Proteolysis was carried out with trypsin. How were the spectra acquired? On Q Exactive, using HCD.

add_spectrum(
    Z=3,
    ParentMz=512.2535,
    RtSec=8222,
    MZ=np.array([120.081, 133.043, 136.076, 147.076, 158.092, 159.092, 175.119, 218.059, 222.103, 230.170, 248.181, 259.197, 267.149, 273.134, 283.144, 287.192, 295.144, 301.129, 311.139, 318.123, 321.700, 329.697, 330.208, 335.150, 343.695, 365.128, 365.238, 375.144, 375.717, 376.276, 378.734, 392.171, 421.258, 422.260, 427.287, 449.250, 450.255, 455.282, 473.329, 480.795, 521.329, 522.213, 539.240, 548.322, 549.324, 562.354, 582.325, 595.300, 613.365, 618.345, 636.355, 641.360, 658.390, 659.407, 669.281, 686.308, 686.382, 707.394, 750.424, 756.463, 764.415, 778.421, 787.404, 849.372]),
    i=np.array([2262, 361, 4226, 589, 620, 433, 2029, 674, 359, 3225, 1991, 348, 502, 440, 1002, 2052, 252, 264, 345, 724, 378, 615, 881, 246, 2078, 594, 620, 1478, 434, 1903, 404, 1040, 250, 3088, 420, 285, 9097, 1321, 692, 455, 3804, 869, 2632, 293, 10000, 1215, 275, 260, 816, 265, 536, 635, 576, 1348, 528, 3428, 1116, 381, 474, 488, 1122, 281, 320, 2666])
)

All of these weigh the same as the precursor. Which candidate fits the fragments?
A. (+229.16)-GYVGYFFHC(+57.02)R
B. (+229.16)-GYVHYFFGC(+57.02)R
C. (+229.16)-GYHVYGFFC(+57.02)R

Choice B, (+229.16)-GYVHYFFGC(+57.02)R.

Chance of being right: 99%
Peak labels: 549.324 b3, 450.255 b2, 136.076 imm Y, 521.329 a3, 686.308 y5, 230.170 tag ion, 422.260 a2, 849.372 y6, 539.240 y4, 120.081 imm F, 343.695 b4++, 287.192 b1, 175.119 y1, 375.144 y3-NH3, 686.382 b4, 392.171 y3, 283.144 int YF-CO, 522.213 y4-NH3, 318.123 y2-NH3, 218.059 int GC(+57.02), 158.092 y1-NH3, 365.128 int FGC(+57.02), 658.390 a4, 669.281 y5-NH3, 267.149 int FF-CO, 273.134 int HY-CO, 133.043 imm C(cam), 259.197 a1, 311.139 int YF, 301.129 int HY, 295.144 int FF, 335.150 y2